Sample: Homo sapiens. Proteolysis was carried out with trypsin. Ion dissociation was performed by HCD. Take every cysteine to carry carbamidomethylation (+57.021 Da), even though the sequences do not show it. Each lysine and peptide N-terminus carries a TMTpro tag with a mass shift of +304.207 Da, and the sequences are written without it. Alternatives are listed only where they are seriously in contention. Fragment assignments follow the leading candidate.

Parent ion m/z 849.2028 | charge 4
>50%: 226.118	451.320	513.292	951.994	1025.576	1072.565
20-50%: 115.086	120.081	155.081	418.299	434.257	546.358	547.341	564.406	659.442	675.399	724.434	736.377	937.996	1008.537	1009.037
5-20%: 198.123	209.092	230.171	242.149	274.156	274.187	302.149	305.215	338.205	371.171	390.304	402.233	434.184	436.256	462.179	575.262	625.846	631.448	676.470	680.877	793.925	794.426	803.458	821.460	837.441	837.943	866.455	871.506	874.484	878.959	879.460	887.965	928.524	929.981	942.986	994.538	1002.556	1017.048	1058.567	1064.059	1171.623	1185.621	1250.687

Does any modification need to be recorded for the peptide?
None to report.

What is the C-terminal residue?
The residue is lysine (K).

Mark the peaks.
imm F (120.081), int(PG) (155.081), int(QP-CO) (198.123), int(QP) (226.118), int(LQ) (242.149), int(PGF) (302.149), intact tag (305.215), b1 (434.257), y4++ (436.256), y1 (451.320), int(PGFC) (462.179), y6++ (513.292), b2 (547.341), y2 (564.406), int(PGFCI) (575.262), y8++ (625.846), b3 (675.399), b9++ (680.877), y3 (724.434), b11++ (793.925), b11++ M+1 (794.426), b4 (803.458), b12++ (837.441), b12++ M+1 (837.943), y4 (871.506), b13-H2O++ (878.959), b13-NH3++ (879.460), b13++ (887.965), y5 (928.524), b14-H2O++ (942.986), b14++ (951.994), b6 (1002.556), b15++ (1008.537), b15++ M+1 (1009.037), y6 (1025.576), b16-NH3++ (1064.059), b16++ (1072.565), y8 (1250.687)

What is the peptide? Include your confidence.
ELQQAQTTRPESTQIQPQPGFCIK (90%)

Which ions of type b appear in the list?
b1, b2, b3, b4, b6, b9, b11, b12, b13, b14, b15 and b16.

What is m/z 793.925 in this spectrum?
Ion: b11++. m/z: 793.925. Corresponds to the first 11 residues (ELQQAQTTRPE), charge 2+.